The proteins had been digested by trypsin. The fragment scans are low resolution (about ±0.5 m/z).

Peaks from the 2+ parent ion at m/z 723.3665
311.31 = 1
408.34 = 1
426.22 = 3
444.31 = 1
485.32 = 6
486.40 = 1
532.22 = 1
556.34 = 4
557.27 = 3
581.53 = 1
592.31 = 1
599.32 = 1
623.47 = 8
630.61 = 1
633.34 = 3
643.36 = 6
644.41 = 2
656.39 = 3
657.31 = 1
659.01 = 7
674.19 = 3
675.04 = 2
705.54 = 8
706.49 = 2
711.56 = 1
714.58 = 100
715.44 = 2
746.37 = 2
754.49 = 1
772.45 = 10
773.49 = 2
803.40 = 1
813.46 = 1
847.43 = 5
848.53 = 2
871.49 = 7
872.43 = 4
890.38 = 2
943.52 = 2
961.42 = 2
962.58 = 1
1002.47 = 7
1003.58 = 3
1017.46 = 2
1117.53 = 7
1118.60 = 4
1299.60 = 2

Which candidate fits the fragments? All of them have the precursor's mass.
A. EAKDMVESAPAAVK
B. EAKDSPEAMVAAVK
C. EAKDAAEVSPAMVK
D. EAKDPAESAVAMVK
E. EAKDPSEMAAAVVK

EAKDMVESAPAAVK, labeled A. Ion types: b and y; matched: 15 for A, 6 for B, 7 for C, 7 for D and 6 for E.

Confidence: very high
Peak annotations: 426.22 = b4-H2O | 485.32 = y5 | 486.40 = y5 isotope | 556.34 = y6 | 623.47 = y12++ | 643.36 = y7 | 644.41 = y7 isotope | 656.39 = b6-H2O | 659.01 = y13++ | 674.19 = b6 | 675.04 = b6 isotope | 714.58 = parent-H2O++ | 772.45 = y8 | 773.49 = y8 isotope | 803.40 = b7 | 871.49 = y9 | 890.38 = b8 | 961.42 = b9 | 962.58 = b9 isotope | 1002.47 = y10 | 1003.58 = y10 isotope | 1117.53 = y11 | 1118.60 = y11 isotope